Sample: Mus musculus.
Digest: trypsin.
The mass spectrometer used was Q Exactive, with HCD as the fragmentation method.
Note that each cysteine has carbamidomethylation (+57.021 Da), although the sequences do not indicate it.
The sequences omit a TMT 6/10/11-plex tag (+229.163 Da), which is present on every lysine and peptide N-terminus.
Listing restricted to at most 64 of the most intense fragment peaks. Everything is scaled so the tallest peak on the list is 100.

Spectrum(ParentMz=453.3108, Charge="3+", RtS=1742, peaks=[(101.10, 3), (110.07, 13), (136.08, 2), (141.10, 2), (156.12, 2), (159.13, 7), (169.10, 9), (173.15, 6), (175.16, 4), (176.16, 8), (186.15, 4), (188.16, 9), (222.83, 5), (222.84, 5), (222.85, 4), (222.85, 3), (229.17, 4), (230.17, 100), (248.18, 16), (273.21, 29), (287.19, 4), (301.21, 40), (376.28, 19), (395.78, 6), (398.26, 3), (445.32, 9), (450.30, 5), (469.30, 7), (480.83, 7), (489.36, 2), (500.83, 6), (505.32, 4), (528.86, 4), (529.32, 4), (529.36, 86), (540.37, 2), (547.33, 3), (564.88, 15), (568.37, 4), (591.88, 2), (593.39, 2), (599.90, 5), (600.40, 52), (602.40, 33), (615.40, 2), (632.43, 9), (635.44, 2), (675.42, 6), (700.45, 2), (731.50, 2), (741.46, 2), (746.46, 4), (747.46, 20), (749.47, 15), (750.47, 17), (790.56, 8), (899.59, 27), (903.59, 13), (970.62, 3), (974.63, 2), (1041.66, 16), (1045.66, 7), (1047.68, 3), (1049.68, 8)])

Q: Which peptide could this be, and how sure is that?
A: APAVGKK
Probability correct: 99%

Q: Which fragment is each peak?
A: {"230.17": "cleaved tag", "273.21": "a1", "301.21": "b1", "376.28": "y1", "395.78": "y3(2+)", "398.26": "b2", "445.32": "y4(2+)", "469.30": "b3", "480.83": "y5(2+)", "529.36": "y6(2+)", "540.37": "a4", "568.37": "b4", "790.56": "y3"}

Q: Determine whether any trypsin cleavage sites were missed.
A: 1 skipped, after K6.